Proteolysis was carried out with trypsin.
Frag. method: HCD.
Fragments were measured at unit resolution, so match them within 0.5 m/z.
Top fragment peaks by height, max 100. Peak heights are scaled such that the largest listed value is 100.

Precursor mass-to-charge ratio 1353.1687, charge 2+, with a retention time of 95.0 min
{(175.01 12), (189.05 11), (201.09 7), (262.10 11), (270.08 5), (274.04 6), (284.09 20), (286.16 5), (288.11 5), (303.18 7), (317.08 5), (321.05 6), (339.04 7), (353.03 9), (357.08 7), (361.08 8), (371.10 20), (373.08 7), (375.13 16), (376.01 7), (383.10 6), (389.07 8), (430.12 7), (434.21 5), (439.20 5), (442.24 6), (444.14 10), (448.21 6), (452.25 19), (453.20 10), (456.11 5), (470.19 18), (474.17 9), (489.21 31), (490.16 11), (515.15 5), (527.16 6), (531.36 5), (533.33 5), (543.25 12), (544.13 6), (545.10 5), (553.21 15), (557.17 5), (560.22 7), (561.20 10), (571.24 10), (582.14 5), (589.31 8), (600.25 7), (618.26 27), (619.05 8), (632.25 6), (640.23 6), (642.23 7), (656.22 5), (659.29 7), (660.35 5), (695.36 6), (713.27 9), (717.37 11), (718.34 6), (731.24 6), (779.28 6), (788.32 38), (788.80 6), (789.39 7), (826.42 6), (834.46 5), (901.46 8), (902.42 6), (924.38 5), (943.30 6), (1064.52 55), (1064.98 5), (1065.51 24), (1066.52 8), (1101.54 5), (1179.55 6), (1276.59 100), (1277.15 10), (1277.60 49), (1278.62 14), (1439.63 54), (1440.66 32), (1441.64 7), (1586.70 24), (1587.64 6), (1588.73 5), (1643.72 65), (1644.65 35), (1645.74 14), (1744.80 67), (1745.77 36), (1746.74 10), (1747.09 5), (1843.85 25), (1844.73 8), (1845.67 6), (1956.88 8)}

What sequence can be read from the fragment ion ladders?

For precursor m/z 1353.1687 and charge 2+: neutral mass 2704.323 Da.

Start at 19.018 (water plus a proton) and follow the y series from the C-terminus:
y1 175.01: +155.99 = R
y2 303.18: +128.17 = K/Q
y3 489.21: +186.03 = W
y4 618.26: +129.05 = E
y5 717.37: +99.11 = V
y6 788.32: +70.95 = A
y7 901.46: +113.14 = L/I
y8 1064.52: +163.06 = Y
y9 1179.55: +115.03 = D
y10 1276.59: +97.04 = P
y11 1439.63: +163.04 = Y
y12 1586.70: +147.07 = F
y13 1643.72: +57.02 = G
y14 1744.80: +101.08 = T
y15 1843.85: +99.05 = V
y16 1956.88: +113.03 = L/I
Step from the final y ion to the whole peptide (MH+): 748.45 = a gap that this step does not resolve

b series, read from the N-terminus, starting from a proton (1.007):
b2 189.05: +188.04 = possibly G + M, or S + T (order not shown)
b4 389.07: +200.02 = possibly A + E, or L/I + S, or T + V (order not shown)
b6 589.31: +200.24 = possibly A + E, or L/I + S, or T + V (order not shown)

Joining the ladders at b 589.31 and y 1956.88: 160.15 = C(+57.02)

That gives [gap 188.04][gap 200.02][gap 200.24]C[+57.0215]LVTGFYPDYLAVEW(K/Q)R; these steps do not settle the rest. I and L are not distinguished.

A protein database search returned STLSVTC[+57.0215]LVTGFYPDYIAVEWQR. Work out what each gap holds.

188.04 Da is ST, whose residues add up to 188.080.
200.02 Da is LS, whose residues add up to 200.116.
200.24 Da is VT, whose residues add up to 200.116.
Peptide mass: 2704.321 Da (calculated).

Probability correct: 99%
Fragment matches: y1 +R (175.01), y2 +Q (303.18), y3 +W (489.21), y4 +E (618.26), y5 +V (717.37), y6 +A (788.32), y7 +I (901.46), y8 +Y (1064.52), y9 +D (1179.55), y10 +P (1276.59), y11 +Y (1439.63), y12 +F (1586.70), y13 +G (1643.72), y14 +T (1744.80), y15 +V (1843.85), y16 +L (1956.88), b2 +ST (189.05), b4 +LS (389.07), b6 +VT (589.31), y2-NH3 (286.16), y4-H2O (600.25), b3-H2O (284.09), b4-H2O (371.10), b5-H2O (470.19), b6-H2O (571.24), b7-H2O (731.24), b9-H2O (943.30), b11-H2O (1101.54), a3 (274.04), a4 (361.08), a6 (561.20), a8 (834.46), y3 iso1 (490.16), y5 iso1 (718.34), y11 iso1 (1440.66), y12 iso1 (1587.64), y13 iso1 (1644.65), y14 iso1 (1745.77), y15 iso1 (1844.73)